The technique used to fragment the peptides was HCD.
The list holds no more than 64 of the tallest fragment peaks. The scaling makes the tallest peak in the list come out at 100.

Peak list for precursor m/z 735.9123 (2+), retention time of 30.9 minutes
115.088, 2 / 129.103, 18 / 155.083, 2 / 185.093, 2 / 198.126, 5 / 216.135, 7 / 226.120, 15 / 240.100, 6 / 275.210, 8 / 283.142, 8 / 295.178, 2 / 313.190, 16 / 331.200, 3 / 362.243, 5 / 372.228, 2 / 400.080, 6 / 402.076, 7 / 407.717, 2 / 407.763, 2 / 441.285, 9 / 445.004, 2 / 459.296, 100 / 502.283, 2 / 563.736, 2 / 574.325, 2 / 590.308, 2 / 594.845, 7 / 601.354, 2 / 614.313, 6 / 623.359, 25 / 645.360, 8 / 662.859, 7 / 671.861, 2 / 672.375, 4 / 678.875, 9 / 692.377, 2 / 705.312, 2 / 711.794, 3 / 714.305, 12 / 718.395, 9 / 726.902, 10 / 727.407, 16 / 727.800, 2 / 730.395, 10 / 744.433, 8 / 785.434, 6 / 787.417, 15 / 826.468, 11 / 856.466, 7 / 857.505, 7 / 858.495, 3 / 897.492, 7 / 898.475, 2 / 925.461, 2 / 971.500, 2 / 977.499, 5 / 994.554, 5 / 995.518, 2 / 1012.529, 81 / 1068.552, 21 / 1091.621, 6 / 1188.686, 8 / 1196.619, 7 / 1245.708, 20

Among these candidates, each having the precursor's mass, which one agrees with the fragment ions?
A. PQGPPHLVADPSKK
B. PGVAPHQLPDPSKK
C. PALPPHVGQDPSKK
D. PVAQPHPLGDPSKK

It is A, PQGPPHLVADPSKK. Tally of matched b and y ions: 20 for A, 9 for B, 9 for C and 9 for D.

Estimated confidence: 99%
Peak assignments:
| m/z | ion |
|---|---|
| 459.30 | y4 |
| 1012.53 | b10 |
| 623.36 | y12²⁺ |
| 1245.71 | y12 |
| 129.10 | y1-H2O |
| 313.19 | int PSK |
| 727.41 | p-NH3²⁺ |
| 226.12 | b2 |
| 826.47 | b8 |
| 726.90 | p-H2O²⁺ |
| 678.88 | y13-NH3²⁺ |
| 441.29 | y4-H2O |
| 283.14 | b3 |
| 275.21 | y2 |
| 744.43 | y7 |
| 1188.69 | y11 |
| 645.36 | y6 |
| 1196.62 | b12 |
| 662.86 | b13²⁺ |
| 594.85 | y11²⁺ |
| 216.14 | int SK |
| 897.49 | b9 |
| 857.51 | y8 |
| 1091.62 | y10 |
| 614.31 | b6 |
| 198.13 | a2 |
| 362.24 | y3 |
| 155.08 | int GP |
| 995.52 | b10-NH3 |
| 574.33 | y5 |
| 295.18 | int PSK-H2O |
| 590.31 | b12-NH3²⁺ |
| 185.09 | int PS |